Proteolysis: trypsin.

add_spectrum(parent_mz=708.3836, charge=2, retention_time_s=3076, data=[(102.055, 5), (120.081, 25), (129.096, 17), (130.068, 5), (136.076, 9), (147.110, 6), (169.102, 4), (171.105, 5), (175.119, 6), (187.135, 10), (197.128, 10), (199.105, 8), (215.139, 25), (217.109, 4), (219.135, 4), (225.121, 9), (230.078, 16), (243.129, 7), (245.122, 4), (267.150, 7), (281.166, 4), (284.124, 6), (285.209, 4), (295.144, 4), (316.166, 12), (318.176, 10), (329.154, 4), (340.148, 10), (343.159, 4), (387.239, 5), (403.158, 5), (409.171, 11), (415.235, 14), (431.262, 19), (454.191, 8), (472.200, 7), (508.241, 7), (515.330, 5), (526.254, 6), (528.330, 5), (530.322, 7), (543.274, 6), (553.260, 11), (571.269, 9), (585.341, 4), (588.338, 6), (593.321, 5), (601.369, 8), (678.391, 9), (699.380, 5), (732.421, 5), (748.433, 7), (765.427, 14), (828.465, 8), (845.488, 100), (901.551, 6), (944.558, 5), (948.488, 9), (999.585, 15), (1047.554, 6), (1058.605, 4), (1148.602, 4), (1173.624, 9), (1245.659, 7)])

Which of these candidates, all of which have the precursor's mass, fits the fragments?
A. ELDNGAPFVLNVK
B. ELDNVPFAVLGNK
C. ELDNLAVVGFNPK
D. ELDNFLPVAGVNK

B = ELDNVPFAVLGNK. Tally of matched b and y ions: 4 for A, 11 for B, 4 for C and 4 for D.

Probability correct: 99%
What each peak is:
- 318.176: y3
- 431.262: y4
- 530.322: y5
- 601.369: y6
- 748.433: y7
- 845.488: y8
- 944.558: y9
- 1058.605: y10
- 1173.624: y11
- 472.200: b4
- 571.269: b5
- 828.465: y8-NH3
- 225.121: b2-H2O
- 340.148: b3-H2O
- 454.191: b4-H2O
- 553.260: b5-H2O
- 102.055: a1
- 215.139: a2
- 543.274: a5
- 699.380: precursor-H2O 2+
- 197.128: int VP
- 230.078: int DN
- 316.166: int PFA
- 343.159: int LDN
- 415.235: int VPFA
- 585.341: int PFAVLG
- 120.081: immonium F